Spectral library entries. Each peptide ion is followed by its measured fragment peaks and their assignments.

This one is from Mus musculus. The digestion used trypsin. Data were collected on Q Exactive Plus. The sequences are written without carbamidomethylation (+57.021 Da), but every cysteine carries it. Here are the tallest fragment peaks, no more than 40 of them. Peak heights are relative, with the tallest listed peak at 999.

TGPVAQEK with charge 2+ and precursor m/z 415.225
1. "70.066","999" <immonium P>
2. "72.082","333" <immonium V>
3. "74.061","436" <a1>
4. "84.045","110" <immonium E-H2O>
5. "84.081","947" <immonium K-NH3>
6. "86.097","174"
7. "101.108","64" <immonium K>
8. "103.123","144"
9. "110.072","151"
10. "115.123","421"
11. "127.087","130" <GP-CO internal>
12. "129.102","501" <y1-H2O>
13. "130.086","149" <y1-NH3>
14. "131.082","231" <a2>
15. "147.113","243" <y1>
16. "155.082","227" <GP internal>
17. "159.077","250" <b2>
18. "169.134","478" <PV-CO internal>
19. "175.120","147"
20. "187.143","77"
21. "197.129","170" <PV internal>
22. "246.181","91"
23. "258.145","74" <y2-H2O>
24. "276.154","112" <y2>
25. "295.153","75"
26. "308.164","67"
27. "336.190","875" <y6 2+>
28. "343.176","74"
29. "344.977","72"
30. "387.189","73" <y3-NH3>
31. "397.271","112"
32. "404.214","70" <y3>
33. "406.233","66"
34. "455.214","94"
35. "475.251","644" <y4>
36. "574.320","427" <y5>
37. "585.311","126"
38. "671.372","198" <y6>
39. "700.395","153"
40. "728.389","79" <y7>
Posterior probability: 99%

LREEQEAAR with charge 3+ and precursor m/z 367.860
1. "84.045","969" <immonium E-H2O>
2. "84.081","185"
3. "86.097","919" <immonium L/I>
4. "100.076","214"
5. "101.071","279" <immonium Q>
6. "102.055","552" <immonium E>
7. "103.123","136"
8. "120.081","787"
9. "127.086","82" <b2-NH3 2+>
10. "129.102","208"
11. "145.097","444"
12. "147.112","220"
13. "158.092","176" <y1-NH3>
14. "173.092","229"
15. "175.119","619" <y1>
16. "229.129","150" <y2-NH3>
17. "241.081","136"
18. "246.156","520" <y2>
19. "253.165","428" <b2-NH3>
20. "265.144","131"
21. "270.191","217" <b2>
22. "317.192","999" <y3>
23. "322.200","141"
24. "349.171","276"
25. "371.240","132" <a3>
26. "399.234","183" <b3>
27. "428.223","245" <y4-H2O>
28. "446.235","572" <y4>
29. "450.220","387"
30. "459.713","78"
31. "468.219","176"
32. "477.224","80"
33. "486.229","127" <y8-NH3 2+>
34. "500.282","170" <a4>
35. "528.276","427" <b4>
36. "539.256","127"
37. "545.302","410"
38. "557.270","180" <y5-NH3>
39. "563.301","467"
40. "656.334","294" <b5>
Posterior probability: 99%